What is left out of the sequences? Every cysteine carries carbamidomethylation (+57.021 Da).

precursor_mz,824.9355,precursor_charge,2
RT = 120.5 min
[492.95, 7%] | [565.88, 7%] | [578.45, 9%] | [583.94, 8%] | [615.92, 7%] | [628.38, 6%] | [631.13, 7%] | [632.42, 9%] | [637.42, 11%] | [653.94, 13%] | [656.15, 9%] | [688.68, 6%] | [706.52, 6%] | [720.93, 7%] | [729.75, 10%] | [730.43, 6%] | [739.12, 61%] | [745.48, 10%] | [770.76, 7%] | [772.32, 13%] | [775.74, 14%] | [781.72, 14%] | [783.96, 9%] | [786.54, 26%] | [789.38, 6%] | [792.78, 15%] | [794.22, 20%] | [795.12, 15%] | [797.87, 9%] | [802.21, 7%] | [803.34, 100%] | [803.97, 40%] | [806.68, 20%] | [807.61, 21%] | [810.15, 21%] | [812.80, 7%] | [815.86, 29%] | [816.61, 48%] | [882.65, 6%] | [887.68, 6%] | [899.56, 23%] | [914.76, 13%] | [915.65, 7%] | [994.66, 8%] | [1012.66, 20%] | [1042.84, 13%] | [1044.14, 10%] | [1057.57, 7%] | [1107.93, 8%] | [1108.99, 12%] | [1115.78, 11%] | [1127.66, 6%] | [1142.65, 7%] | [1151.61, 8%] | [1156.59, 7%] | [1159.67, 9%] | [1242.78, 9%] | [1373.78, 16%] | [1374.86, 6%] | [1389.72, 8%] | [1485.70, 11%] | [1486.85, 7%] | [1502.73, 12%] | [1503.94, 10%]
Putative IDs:
#1 [+43.0058]-EVRIDENIFTLEK [0.70]
Neutral mass: 1647.856 Da
Annotation:
m/z 739.12: y12++
m/z 815.86: precursor-H2O++
m/z 899.56: b7
m/z 1012.66: b8
m/z 1373.78: b11
m/z 1502.73: b12
m/z 637.42: y5
m/z 1485.70: b12-NH3
m/z 1242.78: b10-H2O
m/z 1159.67: b9
m/z 994.66: b8-H2O
m/z 1486.85: b12-NH3 M+1
m/z 1142.65: b9-NH3
m/z 1374.86: b11 M+1
m/z 628.38: a5
m/z 882.65: b7-NH3

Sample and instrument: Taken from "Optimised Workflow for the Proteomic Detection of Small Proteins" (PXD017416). Origin (species): Bacillus subtilis subsp. subtilis str. 168. Protease: trypsin. The spectra were recorded with CID fragmentation. The fragment scans are low resolution (about ±0.5 m/z).